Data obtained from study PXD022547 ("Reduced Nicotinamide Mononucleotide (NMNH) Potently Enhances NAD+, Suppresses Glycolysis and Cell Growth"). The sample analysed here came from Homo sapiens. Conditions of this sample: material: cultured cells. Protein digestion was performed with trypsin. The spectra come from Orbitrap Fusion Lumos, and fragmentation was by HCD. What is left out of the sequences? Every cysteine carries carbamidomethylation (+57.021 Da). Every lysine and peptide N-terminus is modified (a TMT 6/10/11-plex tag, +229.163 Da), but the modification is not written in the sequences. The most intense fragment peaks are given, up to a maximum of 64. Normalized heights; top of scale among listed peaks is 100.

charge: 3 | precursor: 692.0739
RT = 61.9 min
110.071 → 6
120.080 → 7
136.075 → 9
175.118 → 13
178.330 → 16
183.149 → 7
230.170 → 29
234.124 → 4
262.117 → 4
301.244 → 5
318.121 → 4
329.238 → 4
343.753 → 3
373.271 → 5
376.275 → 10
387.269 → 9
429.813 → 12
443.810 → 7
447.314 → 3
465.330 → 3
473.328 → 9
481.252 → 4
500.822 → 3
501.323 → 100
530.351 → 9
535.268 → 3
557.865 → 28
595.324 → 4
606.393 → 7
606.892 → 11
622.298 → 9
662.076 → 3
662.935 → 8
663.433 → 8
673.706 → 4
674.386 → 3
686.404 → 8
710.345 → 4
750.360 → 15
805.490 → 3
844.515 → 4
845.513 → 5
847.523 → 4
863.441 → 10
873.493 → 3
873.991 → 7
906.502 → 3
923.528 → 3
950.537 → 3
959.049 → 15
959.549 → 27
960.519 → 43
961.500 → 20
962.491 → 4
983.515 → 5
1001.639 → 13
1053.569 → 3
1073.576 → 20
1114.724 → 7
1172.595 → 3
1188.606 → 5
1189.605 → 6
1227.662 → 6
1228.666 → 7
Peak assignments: 175.118: y1, 230.170: whole tag, 301.244: a1, 318.121: y2-NH3, 329.238: b1, 343.753: b2++, 387.269: b3++, 443.810: b4++, 501.323: b5++, 535.268: y4, 557.865: b6++, 606.393: b7++, 622.298: y5, 662.935: b8++, 663.433: b8++ M+1, 686.404: precursor-NH3+++, 750.360: y6, 805.490: b11-NH3++, 863.441: y7, 873.493: y13++, 873.991: y13++ M+1, 1001.639: b5, 1073.576: y9, 1114.724: b6, 1188.606: y10, 1189.605: y10 M+1
Leading candidate: VKSIDLPIQSSLCR
Estimated probability: 99%
Other contenders: nothing close
Monoisotopic mass: 2073.2022 Da; Precursor mass error: -1.1 ppm; Intensity explained: 53%; Bonds covered: 11 of 13; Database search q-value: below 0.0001; Protein's organism: Homo sapiens; Order taken from the database: S11-C13